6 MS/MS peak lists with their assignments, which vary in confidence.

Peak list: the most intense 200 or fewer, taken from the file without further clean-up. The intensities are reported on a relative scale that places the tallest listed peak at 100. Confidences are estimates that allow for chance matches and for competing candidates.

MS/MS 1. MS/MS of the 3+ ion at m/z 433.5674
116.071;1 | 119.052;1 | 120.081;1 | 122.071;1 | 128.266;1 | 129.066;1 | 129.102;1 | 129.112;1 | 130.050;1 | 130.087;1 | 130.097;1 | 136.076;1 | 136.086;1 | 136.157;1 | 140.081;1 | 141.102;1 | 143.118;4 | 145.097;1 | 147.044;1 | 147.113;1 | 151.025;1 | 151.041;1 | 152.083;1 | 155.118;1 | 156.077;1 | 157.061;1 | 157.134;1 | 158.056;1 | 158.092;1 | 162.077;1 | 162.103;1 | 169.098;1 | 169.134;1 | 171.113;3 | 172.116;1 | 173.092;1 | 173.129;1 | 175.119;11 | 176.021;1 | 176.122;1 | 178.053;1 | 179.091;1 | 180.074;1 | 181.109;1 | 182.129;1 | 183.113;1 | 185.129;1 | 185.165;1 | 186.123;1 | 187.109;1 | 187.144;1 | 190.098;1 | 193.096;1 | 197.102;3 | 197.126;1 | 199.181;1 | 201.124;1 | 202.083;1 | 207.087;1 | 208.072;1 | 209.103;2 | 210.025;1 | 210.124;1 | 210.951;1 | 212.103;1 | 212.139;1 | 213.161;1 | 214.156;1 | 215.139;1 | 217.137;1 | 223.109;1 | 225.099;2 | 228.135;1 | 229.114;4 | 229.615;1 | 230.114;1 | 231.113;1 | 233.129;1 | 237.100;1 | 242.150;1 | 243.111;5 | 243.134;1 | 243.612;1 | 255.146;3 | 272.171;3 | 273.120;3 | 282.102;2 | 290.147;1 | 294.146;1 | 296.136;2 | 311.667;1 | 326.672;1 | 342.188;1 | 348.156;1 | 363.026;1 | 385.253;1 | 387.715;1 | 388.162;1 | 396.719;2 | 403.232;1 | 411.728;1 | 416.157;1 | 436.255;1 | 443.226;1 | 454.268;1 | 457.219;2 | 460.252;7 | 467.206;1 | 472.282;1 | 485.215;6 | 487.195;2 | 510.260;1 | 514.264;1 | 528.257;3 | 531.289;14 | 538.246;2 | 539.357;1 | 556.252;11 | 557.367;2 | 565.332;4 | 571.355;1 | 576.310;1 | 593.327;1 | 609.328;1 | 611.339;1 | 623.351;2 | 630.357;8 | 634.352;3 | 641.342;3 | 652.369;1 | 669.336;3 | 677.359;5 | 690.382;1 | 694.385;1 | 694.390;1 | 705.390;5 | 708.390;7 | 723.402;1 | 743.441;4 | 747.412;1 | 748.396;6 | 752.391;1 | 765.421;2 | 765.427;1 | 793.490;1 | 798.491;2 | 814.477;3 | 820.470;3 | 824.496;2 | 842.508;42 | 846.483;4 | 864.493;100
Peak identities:
531.289	y5
175.119	y1
556.252	b5
630.357	y6
460.252	y4
485.215	b4
243.111	b4++
743.441	y7
814.477	y8
273.120	y2-NH3
641.342	a6
669.336	b6
528.257	a5
296.136	internal SHA
457.219	a4
538.246	b5-H2O
136.076	imm. Y
158.092	y1-NH3
514.264	y5-NH3
467.206	b4-H2O
290.147	y2
228.135	internal VAG
233.129	a2
243.612	b4++ M+1
443.226	y4-NH3
348.156	b3
403.232	y3
388.162	internal YSH
176.122	y1 M+1
242.150	internal AGI
Candidate peptides:
* PYSHALVAGIDR: near certain, 99%
Monoisotopic mass: 1297.6779 Da | Mass error: +1.9 ppm | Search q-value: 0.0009

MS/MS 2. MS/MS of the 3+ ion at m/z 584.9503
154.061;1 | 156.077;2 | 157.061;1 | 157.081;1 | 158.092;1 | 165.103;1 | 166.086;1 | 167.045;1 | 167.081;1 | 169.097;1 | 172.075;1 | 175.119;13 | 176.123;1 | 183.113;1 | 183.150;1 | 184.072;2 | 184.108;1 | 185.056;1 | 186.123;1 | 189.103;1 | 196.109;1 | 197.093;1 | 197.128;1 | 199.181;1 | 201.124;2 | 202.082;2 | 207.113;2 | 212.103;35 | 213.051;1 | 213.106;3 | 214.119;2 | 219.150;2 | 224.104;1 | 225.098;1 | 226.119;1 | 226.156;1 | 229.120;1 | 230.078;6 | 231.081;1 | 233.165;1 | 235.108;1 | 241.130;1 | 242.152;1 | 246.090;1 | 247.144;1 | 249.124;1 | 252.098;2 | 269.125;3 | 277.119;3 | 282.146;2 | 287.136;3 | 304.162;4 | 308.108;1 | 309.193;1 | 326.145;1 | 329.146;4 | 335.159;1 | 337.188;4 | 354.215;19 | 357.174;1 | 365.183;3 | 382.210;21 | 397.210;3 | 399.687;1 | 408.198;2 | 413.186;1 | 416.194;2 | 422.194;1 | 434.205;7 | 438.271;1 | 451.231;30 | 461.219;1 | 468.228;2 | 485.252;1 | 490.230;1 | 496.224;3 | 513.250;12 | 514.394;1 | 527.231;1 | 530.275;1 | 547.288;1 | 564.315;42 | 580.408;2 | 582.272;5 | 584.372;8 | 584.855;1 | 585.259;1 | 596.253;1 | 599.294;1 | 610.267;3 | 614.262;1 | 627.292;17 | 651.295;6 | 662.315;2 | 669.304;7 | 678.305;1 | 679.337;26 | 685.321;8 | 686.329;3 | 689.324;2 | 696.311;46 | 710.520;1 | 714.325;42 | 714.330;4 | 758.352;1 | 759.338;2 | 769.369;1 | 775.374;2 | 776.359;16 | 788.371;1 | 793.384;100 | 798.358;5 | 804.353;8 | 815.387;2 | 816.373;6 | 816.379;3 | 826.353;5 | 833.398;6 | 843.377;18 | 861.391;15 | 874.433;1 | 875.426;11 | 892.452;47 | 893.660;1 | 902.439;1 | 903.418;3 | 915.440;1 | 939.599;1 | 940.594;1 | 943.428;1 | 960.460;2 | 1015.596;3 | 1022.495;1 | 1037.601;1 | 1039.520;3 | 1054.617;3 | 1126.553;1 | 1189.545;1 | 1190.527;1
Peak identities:
793.384	y6
892.452	y7
696.311	b7-H2O
564.315	y4
714.325	b7
212.103	b3-H2O
451.231	y3
679.337	y5
843.377	b8-H2O
627.292	b6
776.359	y6-NH3
861.391	b8
175.119	y1
875.426	y7-NH3
434.205	y3-NH3
230.078	internal ND
833.398	a8
304.162	y2
329.146	internal VND
1039.520	y8
287.136	y2-NH3
213.106	b3-H2O M+1
277.119	internal FE
686.329	a7
662.315	y5-NH3
207.113	internal SF-CO
214.119	internal VN
201.124	internal DI-CO
219.150	internal FV-CO
202.082	internal ND-CO
960.460	b9
775.374	y6-H2O
249.124	internal FE-CO
547.288	y4-NH3
158.092	y1-NH3
229.120	internal DI
1022.495	y8-NH3
490.230	b5
422.194	b8-H2O++
599.294	a6
176.123	y1 M+1
235.108	internal SF
1126.553	y9
226.119	y3++
247.144	internal FV
231.081	internal ND M+1
186.123	internal VN-CO
225.098	internal HS
Candidate peptides:
* ATGIM(ox)HSFVNDIFER: likely, 75%
* other: long shot, 25%

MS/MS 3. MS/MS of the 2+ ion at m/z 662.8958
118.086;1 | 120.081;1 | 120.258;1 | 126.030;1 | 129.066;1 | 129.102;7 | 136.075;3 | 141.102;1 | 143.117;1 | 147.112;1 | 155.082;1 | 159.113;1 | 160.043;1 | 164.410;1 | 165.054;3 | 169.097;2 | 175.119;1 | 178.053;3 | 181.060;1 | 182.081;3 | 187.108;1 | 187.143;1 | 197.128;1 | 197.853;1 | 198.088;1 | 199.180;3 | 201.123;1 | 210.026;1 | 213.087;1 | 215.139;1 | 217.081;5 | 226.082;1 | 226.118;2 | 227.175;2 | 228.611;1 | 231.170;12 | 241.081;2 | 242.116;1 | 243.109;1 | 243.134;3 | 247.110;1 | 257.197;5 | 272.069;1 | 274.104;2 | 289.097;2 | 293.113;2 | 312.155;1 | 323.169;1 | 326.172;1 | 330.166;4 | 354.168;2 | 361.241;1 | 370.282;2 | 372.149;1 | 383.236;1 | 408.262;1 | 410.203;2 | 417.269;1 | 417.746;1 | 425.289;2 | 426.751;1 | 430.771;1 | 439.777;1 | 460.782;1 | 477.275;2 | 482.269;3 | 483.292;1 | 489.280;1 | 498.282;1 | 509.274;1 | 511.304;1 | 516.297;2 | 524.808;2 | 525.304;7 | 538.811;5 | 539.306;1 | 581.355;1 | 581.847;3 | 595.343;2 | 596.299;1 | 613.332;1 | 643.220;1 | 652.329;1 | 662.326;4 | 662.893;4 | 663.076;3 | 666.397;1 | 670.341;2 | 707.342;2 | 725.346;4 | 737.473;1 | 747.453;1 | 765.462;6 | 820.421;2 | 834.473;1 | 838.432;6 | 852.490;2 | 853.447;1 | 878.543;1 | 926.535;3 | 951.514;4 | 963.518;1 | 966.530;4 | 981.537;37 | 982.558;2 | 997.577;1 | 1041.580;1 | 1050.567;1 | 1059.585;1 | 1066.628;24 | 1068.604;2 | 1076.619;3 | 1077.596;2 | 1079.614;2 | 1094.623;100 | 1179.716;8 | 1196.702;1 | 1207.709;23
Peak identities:
1094.623	b11
981.537	b10
1066.628	a11
1207.709	b12
231.170	y2
1179.716	a12
765.462	b8
538.811	b11-H2O++
217.081	internal SE
257.197	b2
330.166	internal SEL
662.893	p++
482.269	b10-H2O++
1076.619	b11-H2O
199.180	internal LI-CO
243.134	internal EL
1068.604	y11
852.490	b9
226.118	internal PAG
227.175	internal LI
595.343	b12-H2O++
169.097	internal PA
410.203	internal PAGPS
1077.596	b11-NH3
425.289	b4
666.397	b7
417.746	b9-H2O++
426.751	b9++
141.102	internal PA-CO
383.236	b8++
834.473	b9-H2O
539.306	b11-NH3++
509.274	internal PAGPSV
323.169	internal PAGP
1196.702	y12
215.139	internal EL-CO
737.473	a8
187.108	internal SV
155.082	internal GP
408.262	b4-NH3
118.086	y1
963.518	b10-H2O
747.453	b8-H2O
242.116	internal GPS
159.113	internal SV-CO
129.066	internal AG
312.155	internal SEL-H2O
Candidate peptides:
* KKPAGPSVSELIV: near certain, 99%
Monoisotopic mass: 1323.7762 Da | Mass error: +0.6 ppm | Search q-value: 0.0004

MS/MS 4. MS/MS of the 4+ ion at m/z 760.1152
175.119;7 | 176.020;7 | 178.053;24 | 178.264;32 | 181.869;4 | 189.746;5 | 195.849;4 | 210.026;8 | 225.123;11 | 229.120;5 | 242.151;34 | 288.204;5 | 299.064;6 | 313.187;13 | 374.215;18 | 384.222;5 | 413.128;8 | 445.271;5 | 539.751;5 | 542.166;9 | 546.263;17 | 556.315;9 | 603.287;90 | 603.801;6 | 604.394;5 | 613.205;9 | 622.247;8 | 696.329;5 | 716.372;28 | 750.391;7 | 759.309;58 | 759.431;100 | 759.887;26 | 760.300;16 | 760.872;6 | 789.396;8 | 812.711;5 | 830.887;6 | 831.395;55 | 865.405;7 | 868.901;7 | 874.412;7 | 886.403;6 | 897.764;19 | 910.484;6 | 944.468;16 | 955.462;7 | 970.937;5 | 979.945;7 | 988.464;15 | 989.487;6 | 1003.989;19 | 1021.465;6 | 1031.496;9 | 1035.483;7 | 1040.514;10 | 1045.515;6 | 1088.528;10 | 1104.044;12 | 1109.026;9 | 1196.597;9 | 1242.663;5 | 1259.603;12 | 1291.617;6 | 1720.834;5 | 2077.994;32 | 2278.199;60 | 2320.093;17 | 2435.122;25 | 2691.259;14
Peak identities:
603.287	y7
831.395	y9
242.151	b2
716.372	y8
2435.122	b24
1003.989	b20++
374.215	y4
546.263	y6
944.468	y10
313.187	b3
1104.044	b22++
1259.603	y14
225.123	b2-NH3
1088.528	y12
1040.514	b11
1196.597	b12
1031.496	y11
175.119	y1
384.222	b4
229.120	internal LD
Candidate peptides:
* LQAALDNEAGGRPAME(cam)PGNGSLDLGGDAAGR: toss-up, 45%
* LQAALDNE(cam)AGGRPAMEPGNGSLDLGGDAAGR: long shot, 10%
* LQAALDNEAGGRPAM(cam)EPGNGSLDLGGDAAGR: long shot, 10%
* LQAALD(cam)NEAGGRPAMEPGNGSLDLGGDAAGR: long shot, 5%
* other: long shot, 30%
The fragments leave the site open.

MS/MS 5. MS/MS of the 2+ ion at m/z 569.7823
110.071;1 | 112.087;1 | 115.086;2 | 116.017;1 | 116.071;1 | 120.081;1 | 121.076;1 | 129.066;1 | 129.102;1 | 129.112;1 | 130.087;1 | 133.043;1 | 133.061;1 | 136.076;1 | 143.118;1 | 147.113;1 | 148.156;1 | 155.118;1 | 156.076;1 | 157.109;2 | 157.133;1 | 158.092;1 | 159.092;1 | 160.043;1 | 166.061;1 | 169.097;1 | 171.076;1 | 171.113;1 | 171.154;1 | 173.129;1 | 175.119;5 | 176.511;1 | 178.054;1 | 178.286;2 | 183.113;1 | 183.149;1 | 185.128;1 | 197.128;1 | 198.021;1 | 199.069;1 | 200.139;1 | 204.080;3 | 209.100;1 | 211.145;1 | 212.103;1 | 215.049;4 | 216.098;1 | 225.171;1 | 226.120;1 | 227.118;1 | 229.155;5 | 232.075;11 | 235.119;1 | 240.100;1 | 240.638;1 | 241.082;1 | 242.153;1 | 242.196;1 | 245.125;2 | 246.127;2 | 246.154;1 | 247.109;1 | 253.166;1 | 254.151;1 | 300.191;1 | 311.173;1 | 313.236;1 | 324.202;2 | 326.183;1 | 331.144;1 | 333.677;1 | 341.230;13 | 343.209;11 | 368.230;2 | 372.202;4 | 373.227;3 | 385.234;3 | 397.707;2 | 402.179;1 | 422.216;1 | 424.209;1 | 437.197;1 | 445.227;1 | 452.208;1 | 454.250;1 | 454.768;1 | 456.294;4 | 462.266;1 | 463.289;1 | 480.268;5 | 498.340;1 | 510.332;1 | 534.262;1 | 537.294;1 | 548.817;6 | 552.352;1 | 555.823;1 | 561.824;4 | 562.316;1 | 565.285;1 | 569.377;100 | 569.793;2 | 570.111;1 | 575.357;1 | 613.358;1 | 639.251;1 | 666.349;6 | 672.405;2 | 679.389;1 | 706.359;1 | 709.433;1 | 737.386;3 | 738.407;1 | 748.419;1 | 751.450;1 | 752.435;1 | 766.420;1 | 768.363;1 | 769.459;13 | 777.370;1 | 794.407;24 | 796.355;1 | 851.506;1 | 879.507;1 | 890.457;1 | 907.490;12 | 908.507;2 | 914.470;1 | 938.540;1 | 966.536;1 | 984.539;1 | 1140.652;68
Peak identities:
794.407	y7
907.490	y8
232.075	b2
343.209	y3
666.349	y5
480.268	y4
175.119	y1
737.386	y6
204.080	a2
397.707	y7++
157.109	y1-H2O
454.250	y8++
452.208	internal GAWH
110.071	imm. H
112.087	imm. R-NH3
326.183	y3-NH3
331.144	internal C(cam)IG
158.092	y1-NH3
159.092	imm. W
333.677	y5++
402.179	b4
534.262	y9++
133.043	imm. C(cam)
890.457	y8-NH3
768.363	a7
246.154	y2
796.355	b7
Candidate peptides:
* AC(cam)IGAWHPAR: near certain, 99%
Monoisotopic mass: 1137.5502 Da | Mass error: -0.1 ppm | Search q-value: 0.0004

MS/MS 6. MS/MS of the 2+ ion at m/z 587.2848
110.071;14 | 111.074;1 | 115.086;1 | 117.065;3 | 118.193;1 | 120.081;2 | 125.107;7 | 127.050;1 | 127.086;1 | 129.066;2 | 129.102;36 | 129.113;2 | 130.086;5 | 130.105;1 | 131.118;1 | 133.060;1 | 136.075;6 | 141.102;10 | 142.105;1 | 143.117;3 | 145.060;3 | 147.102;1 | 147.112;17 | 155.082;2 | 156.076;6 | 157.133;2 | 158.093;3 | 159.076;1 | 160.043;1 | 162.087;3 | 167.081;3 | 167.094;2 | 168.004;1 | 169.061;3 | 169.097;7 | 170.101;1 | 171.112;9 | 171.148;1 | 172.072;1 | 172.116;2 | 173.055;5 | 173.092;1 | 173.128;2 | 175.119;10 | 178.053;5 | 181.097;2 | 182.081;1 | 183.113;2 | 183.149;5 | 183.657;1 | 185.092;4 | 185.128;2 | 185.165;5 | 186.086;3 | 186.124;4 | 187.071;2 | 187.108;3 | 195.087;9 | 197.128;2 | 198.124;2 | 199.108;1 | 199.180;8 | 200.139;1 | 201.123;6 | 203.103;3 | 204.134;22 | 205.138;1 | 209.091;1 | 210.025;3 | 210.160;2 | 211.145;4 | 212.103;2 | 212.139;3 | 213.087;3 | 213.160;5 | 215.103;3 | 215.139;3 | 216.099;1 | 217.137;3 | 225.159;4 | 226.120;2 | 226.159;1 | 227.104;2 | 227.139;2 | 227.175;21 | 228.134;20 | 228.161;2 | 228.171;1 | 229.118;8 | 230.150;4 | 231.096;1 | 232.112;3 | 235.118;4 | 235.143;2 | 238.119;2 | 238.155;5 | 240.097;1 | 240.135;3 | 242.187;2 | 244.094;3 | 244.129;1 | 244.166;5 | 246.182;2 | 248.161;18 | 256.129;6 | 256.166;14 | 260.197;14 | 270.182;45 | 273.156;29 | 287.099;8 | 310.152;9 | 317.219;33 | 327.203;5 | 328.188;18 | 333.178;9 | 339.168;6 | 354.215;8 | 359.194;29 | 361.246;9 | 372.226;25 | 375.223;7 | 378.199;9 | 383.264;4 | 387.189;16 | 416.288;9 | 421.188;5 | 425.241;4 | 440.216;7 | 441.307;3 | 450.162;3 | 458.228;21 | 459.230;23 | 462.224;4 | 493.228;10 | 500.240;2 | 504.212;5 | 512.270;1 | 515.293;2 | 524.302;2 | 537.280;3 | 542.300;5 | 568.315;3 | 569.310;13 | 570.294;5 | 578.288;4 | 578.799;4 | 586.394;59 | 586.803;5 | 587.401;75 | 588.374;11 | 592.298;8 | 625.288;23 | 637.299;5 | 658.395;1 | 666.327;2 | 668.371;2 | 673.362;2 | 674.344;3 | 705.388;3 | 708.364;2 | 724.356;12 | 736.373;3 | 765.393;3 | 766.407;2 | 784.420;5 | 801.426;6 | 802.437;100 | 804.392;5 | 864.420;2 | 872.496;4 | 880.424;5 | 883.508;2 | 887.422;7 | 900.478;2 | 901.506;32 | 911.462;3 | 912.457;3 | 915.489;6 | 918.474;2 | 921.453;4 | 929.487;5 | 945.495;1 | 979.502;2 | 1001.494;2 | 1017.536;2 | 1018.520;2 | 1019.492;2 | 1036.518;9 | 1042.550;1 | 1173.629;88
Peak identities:
110.071	imm. H
310.152	y3
1036.518	y10
195.087	b2
156.076	y1
421.188	y4-NH3
880.424	y8
637.299	b6
578.288	p-H2O++
921.453	b9
235.118	y2-H2O
765.393	y7
537.280	y5
736.373	b7
864.420	b8
979.502	y9
666.327	y6
1019.492	y10-NH3
167.094	a2
111.074	imm. H M+1
Candidate peptides:
* HGVDVEVQGPH: very likely, 85%
* other: long shot, 15%
Monoisotopic mass: 1172.5574 Da | Mass error: -2.0 ppm | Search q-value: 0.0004

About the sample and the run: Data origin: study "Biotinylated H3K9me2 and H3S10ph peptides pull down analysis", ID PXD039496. Sample: Mus musculus. The digestion used trypsin. What were the spectra measured on? Orbitrap Fusion Lumos. Fragment peaks have been charge-reduced to 1+ wherever their charge could be determined.